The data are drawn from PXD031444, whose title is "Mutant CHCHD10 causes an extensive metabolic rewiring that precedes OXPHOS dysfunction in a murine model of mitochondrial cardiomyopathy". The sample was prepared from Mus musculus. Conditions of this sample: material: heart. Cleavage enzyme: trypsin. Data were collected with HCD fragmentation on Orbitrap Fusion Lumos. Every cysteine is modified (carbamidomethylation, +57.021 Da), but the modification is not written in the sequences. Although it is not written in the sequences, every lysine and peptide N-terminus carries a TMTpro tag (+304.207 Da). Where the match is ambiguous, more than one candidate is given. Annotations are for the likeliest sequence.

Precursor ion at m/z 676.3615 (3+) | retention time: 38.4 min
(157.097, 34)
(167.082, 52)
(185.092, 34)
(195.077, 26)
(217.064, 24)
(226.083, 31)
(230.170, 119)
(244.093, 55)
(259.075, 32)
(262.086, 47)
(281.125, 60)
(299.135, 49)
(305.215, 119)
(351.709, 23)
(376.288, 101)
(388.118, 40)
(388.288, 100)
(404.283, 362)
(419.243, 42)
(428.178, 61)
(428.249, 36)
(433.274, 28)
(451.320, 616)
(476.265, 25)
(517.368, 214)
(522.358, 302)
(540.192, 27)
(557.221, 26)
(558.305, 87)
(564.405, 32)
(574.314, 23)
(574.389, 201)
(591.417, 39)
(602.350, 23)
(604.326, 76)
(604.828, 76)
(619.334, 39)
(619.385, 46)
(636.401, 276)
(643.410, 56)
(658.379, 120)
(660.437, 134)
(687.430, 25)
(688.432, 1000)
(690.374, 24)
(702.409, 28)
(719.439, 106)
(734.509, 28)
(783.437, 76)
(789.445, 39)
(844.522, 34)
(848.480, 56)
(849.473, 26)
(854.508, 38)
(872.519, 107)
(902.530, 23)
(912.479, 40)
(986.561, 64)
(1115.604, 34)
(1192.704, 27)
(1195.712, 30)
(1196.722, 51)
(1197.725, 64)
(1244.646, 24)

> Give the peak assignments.
451.32 y1, 522.36 y2, 636.40 y3, 783.44 y4, 912.48 y5, 404.28 b1, 517.37 b2, 574.39 b3, 688.43 b4, 872.52 b6, 986.56 b7, 1115.60 b8, 1244.65 b9, 719.44 y4-CH4SO, 848.48 y5-CH4SO, 854.51 b6-H2O, 376.29 a1, 660.44 a4, 844.52 a6, 157.10 internal PS-CO, 167.08 internal PS-H2O, 185.09 internal PS, 226.08 internal NE-H2O, 244.09 internal NE, 262.09 internal M(ox)N, 281.13 internal NPS-H2O, 299.14 internal NPS, 428.18 internal PSNE, 557.22 internal PSNEE, 305.22 whole tag

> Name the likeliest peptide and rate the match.
VLGNPSNEEM(ox)NAK
ID confidence: very high

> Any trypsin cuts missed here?
Zero missed sites.

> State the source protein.
Myosin light chain 1/3, skeletal muscle isoform (Myl1, P05977), residues 88 to 100.

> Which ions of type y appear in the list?
y1, y2, y3, y4 and y5.

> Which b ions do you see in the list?
b1, b2, b3, b4, b6, b7, b8 and b9.